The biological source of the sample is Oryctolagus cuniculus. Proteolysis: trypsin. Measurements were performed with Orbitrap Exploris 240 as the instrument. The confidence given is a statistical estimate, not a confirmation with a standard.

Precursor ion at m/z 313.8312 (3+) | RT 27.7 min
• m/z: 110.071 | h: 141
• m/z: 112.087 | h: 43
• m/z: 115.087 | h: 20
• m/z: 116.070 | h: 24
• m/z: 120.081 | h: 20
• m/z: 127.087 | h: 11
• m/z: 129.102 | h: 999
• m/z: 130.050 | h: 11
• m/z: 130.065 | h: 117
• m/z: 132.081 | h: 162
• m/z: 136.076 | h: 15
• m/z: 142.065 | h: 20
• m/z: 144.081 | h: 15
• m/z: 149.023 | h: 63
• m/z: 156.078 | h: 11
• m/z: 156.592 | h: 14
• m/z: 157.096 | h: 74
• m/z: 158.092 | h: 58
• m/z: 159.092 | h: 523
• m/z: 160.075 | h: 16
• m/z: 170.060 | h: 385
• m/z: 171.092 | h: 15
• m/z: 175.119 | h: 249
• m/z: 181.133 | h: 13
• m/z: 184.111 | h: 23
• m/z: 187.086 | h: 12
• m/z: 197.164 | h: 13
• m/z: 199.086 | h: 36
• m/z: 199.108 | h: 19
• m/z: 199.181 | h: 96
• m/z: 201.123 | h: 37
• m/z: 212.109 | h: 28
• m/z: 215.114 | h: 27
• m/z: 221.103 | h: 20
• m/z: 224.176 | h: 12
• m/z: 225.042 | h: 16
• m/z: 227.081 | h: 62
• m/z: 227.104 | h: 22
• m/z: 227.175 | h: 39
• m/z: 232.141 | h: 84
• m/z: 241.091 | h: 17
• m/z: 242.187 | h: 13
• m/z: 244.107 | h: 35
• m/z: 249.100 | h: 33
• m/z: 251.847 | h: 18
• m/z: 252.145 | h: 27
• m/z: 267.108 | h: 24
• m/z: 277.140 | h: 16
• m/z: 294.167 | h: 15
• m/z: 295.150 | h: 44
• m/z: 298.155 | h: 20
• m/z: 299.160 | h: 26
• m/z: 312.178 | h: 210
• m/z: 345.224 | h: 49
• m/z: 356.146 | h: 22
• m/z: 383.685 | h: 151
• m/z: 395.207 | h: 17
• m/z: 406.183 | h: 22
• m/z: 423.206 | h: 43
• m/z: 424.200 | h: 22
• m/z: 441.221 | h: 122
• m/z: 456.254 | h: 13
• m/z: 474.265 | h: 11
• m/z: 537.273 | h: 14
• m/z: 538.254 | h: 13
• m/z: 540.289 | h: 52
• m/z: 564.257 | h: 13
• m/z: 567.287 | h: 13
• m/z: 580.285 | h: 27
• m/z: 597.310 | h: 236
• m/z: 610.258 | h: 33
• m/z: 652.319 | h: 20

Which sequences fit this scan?
GVWGVEHR [99%]

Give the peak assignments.
110.071 Imm-H | 112.087 Imm-R-NH3 | 129.102 a2 | 156.592 y2++ | 157.096 b2 | 158.092 y1-NH3 | 159.092 Imm-W | 175.119 y1 | 212.109 y3-H2O++ | 244.107 int WG | 249.100 int EH-H2O | 267.108 int EH | 294.167 y2-H2O | 295.150 y2-NH3 | 299.160 y5++ | 312.178 y2 | 383.685 y6-NH3++ | 423.206 y3-H2O | 441.221 y3 | 540.289 y4 | 580.285 y5-NH3 | 597.310 y5

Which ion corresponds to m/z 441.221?
The peak at m/z 441.221 comes from y3, that is, the last 3 residues (EHR), charge 1+.